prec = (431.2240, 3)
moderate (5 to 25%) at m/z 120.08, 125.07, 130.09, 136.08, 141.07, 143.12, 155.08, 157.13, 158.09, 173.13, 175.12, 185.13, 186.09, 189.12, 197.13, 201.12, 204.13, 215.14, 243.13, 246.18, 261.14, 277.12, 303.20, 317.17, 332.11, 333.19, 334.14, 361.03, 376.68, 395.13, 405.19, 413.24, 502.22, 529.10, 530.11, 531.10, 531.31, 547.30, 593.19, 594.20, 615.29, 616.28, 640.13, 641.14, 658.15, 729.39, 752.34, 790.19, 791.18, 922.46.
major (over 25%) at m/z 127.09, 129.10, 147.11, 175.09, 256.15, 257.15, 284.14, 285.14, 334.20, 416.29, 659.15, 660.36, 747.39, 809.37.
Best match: LANAIGHYNYR (99%)
Modifications: none; Molecular formula: C58H86N18O16; Calculated monoisotopic mass: 1290.6469 Da; Error: +2.5 ppm; Matched intensity: 13%; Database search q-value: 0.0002; Source protein: siroheme decarboxylase (Moth_2197, Q2RGF3); Measured neutral mass: 1290.650 Da; Order not fixed by the main ion series: L1-A2, N3-A4, Y8-Y10
Peaks accounted for: {"y1": 175.12, "y4": 615.29, "y5": 752.34, "y5^2": 376.68, "y6": 809.37, "y6^2": 405.19, "y7": 922.46, "b2": 185.13, "y1-17": 158.09, "a2": 157.13, "immonium Y": 136.08}

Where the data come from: This one is from Moorella thermoacetica ATCC 39073. Sample details: strain: ATCC 39073. Protein cleavage by trypsin. Fragmentation was carried out by HCD, with Orbitrap Fusion Lumos as the instrument.